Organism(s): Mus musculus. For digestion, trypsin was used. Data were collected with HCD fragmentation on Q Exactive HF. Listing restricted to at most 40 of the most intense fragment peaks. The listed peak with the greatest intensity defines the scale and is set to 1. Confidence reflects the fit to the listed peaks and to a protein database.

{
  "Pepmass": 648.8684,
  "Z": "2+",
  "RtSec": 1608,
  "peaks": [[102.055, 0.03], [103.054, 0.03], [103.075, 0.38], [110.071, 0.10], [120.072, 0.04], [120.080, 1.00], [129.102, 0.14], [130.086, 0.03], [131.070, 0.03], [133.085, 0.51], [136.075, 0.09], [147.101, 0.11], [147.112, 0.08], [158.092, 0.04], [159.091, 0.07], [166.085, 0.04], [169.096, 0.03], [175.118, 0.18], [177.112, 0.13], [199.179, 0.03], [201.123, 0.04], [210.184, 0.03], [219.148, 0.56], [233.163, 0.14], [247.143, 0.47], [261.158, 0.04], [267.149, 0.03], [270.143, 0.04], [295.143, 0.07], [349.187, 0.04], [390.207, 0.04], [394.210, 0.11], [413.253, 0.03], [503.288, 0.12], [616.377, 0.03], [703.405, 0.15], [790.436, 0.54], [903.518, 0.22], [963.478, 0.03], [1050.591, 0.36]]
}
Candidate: VFFLSSLLQSR
Confidence: almost certain, 99%
Theoretical neutral mass: 1295.7238 Da
Mass error: -1.2 ppm
Bonds covered: 8 of 10
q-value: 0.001
Organism: Mus musculus
Order not fixed by the main ion series: V1-F2, Q9-S10
Explained peaks: 120.080 (Imm-F); 219.148 (a2+); 790.436 (y7+); 247.143 (b2+); 1050.591 (y9+); 903.518 (y8+); 175.118 (y1+); 703.405 (y6+); 233.163 (int(FL-CO)); 503.288 (y4+); 394.210 (b3+); 295.143 (int(FF)); 201.123 (int(LS)); 158.092 (y1-NH3+); 261.158 (int(FL)); 390.207 (y3+); 267.149 (int(FF-CO)); 616.377 (y5+)